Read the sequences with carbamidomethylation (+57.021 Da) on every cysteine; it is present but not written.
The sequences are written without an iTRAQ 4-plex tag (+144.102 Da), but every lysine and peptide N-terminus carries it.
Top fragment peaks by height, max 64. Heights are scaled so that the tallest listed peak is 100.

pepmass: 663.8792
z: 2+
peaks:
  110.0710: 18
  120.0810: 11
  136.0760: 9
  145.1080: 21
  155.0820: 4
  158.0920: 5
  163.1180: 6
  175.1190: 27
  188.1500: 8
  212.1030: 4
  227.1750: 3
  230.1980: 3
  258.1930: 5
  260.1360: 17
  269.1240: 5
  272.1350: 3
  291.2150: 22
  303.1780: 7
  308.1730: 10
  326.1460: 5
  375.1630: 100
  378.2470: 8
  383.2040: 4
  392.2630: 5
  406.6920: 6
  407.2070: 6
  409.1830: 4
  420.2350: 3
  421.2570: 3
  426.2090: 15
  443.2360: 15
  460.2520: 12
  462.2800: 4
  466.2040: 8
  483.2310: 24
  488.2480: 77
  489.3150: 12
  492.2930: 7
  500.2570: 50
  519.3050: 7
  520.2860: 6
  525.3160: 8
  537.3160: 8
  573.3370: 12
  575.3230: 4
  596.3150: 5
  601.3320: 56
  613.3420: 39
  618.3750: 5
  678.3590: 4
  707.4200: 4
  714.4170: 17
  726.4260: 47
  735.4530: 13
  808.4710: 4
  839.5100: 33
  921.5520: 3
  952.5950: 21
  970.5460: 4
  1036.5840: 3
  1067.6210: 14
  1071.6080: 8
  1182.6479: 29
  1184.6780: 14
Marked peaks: y1 +R = 175.1190, y4 +PGN = 443.2360, y5 +G = 500.2570, y6 +I = 613.3420, y7 +L = 726.4260, y8 +L = 839.5100, y9 +L = 952.5950, y10 +D = 1067.6210, b1 +D = 260.1360, b2 +D = 375.1630, b3 +L = 488.2480, b4 +L = 601.3320, b5 +L = 714.4170, y1-NH3 = 158.0920, y2-NH3 = 272.1350, y4-NH3 = 426.2090, y5-NH3 = 483.2310, y6-NH3 = 596.3150, a3 = 460.2520, a4 = 573.3370, internal-GP = 155.0820, internal-GPG = 212.1030, internal-LL = 227.1750, internal-PGN = 269.1240, internal-GPGN = 326.1460, cleaved tag = 145.1080
Best match: DDLLLIGPGNR
ID confidence: 0.99
PTMs: only the fixed ones
Chemical formula: C55[13C]3H99N16[15N]O18
Theoretical neutral mass: 1325.7425 Da
Precursor error: +1.0 ppm
Intensity explained: 68%
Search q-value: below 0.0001
Organism: Mus musculus
Observed mass: 1325.744 Da

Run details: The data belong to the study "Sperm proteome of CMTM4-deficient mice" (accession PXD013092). The sample material stems from Mus musculus. Recorded for this sample: material: sperm; itraq mix: Cmtm4 knockout and wild type. The digestion used trypsin. The instrument was Q Exactive.